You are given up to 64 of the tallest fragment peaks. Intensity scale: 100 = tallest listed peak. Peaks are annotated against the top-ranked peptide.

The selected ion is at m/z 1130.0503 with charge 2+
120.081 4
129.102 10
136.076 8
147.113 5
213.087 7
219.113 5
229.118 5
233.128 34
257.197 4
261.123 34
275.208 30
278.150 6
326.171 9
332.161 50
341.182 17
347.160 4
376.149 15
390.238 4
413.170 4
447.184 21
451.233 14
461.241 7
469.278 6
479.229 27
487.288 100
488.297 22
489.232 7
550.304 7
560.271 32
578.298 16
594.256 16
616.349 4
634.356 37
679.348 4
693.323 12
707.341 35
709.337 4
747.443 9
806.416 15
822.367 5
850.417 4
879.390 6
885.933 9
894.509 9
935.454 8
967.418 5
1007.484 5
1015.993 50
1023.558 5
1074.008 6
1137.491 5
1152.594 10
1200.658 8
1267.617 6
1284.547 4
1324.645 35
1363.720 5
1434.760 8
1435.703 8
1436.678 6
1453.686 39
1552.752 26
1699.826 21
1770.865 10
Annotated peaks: 487.29 is y4+, 332.16 is internal PYA, 1015.99 is y17++, 1453.69 is y12+, 634.36 is y5+, 707.34 is b6+, 1324.65 is y11+, 233.13 is internal PY-CO, 261.12 is internal PY, 560.27 is b5+, 275.21 is y2+, 479.23 is internal PYAF, 1552.75 is y13+, 1699.83 is y14+, 341.18 is internal PDK, 578.30 is internal PYAFV, 806.42 is b7+, 376.15 is internal DPY, 1770.87 is y15+, 129.10 is y1-H2O+, 1152.59 is y9+, 747.44 is y6+, 894.51 is y7+, 326.17 is b3+, 885.93 is y15++, 136.08 is Imm-Y, 935.45 is b8+, 213.09 is internal DP, 461.24 is a4+, 489.23 is b4+, 469.28 is y4-H2O+, 1267.62 is y10+, 219.11 is internal AF, 229.12 is b2+, 1023.56 is y8+, 1007.48 is y17-NH3++, 147.11 is y1+, 390.24 is y3+, 120.08 is Imm-F, 616.35 is y5-H2O+, 850.42 is y14++, 679.35 is a6+, 257.20 is y2-H2O+
Match: IDPYAFVEGDEEFLFPDKK
Est. probability: 0.99
Not ruled out: none
Mods: none | Formula: C107H151N21O33 | Calculated mass: 2258.0783 Da | Protein: Mediator of RNA polymerase II transcription subunit 13 (MED13, Q9UHV7) | Position in protein: 695-713 | Species: Homo sapiens

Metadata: Sample: Homo sapiens. Proteins were proteolysed with trypsin. Ion dissociation was performed by HCD.